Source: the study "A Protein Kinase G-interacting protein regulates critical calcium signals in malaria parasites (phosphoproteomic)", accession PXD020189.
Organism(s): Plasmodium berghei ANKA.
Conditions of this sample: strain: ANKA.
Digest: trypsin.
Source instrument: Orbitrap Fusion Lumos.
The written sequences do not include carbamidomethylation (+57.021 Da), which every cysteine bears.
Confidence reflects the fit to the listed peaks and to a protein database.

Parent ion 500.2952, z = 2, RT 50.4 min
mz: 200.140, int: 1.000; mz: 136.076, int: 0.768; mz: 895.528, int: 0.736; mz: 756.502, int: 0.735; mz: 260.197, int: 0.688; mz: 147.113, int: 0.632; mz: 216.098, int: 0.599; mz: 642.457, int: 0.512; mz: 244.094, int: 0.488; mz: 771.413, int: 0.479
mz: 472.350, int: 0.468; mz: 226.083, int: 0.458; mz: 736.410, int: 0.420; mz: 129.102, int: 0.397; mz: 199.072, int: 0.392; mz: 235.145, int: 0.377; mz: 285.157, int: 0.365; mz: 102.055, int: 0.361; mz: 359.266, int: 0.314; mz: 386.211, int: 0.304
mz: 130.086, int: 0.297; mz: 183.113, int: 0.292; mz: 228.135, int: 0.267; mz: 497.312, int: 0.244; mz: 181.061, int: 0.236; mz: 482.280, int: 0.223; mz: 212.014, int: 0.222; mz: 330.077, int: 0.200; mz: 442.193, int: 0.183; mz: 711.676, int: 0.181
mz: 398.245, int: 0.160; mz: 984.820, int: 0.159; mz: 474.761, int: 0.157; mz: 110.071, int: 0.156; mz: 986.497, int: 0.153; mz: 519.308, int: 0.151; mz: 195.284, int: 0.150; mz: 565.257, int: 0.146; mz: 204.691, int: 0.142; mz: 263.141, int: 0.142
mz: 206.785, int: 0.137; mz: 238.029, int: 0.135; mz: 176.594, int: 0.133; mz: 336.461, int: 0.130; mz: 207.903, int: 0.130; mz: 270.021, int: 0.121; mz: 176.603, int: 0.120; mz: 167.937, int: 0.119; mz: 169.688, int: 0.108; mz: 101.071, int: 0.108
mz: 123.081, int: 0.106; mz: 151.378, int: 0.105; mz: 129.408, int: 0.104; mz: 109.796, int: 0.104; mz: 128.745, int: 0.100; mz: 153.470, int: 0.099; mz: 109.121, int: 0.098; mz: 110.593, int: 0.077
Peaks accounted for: 147.113 = y1 | 260.197 = y2 | 359.266 = y3 | 472.350 = y4 | 642.457 = y6 | 756.502 = y7 | 244.094 = b2 | 129.102 = y1-H2O | 130.086 = y1-NH3 | 226.083 = b2-H2O | 216.098 = a2 | 285.157 = internal-NGI | 102.055 = immonium E
Ranked matches:
- NENGILVIK - 0.99
PTMs: none
Molecular formula: C44H78N12O14
Monoisotopic mass: 998.5760 Da
Share of listed intensity explained: 39%
Source protein: nucleoside-diphosphate kinase (PBANKA_0104400, A0A509AAB1)
Organism: Plasmodium berghei